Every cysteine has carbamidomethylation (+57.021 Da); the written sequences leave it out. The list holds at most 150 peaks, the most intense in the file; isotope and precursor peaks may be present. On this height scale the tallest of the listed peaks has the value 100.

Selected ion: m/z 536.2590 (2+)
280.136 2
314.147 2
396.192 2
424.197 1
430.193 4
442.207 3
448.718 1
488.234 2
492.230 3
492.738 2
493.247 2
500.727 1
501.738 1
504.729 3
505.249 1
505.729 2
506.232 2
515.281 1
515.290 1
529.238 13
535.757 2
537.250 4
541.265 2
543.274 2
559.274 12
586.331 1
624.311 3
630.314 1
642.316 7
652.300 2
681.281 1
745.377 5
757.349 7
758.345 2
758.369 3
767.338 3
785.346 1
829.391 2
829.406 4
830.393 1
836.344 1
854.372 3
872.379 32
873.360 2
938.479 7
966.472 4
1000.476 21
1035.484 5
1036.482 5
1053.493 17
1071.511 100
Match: AKDDISQAHS
Confidence in the match: near certain, 99%
Mods: none
Molecular formula: C43H70N14O18
Monoisotopic mass: 1070.4993 Da
Precursor mass error: +3.9 ppm
Intensity explained: 69%
Cleavages seen: 9 of 9
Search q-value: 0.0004
Measured neutral mass: 1070.503 Da
Fragment ions: {"314.15": "y3", "442.21": "y4", "529.24": "y5", "642.32": "y6", "757.35": "y7", "872.38": "y8", "1000.48": "y9", "430.19": "b4", "543.27": "b5", "630.31": "b6", "758.37": "b7", "829.41": "b8", "966.47": "b9", "424.20": "y4-H2O", "624.31": "y6-H2O", "854.37": "y8-H2O", "492.23": "y9-NH3²⁺", "515.28": "a5", "1071.51": "parent"}

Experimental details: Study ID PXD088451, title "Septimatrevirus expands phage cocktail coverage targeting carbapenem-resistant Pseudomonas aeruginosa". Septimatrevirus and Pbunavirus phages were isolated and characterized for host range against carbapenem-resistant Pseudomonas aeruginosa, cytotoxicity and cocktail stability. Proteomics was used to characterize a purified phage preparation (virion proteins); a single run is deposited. Cleavage enzyme: trypsin. The instrument used was timsTOF HT.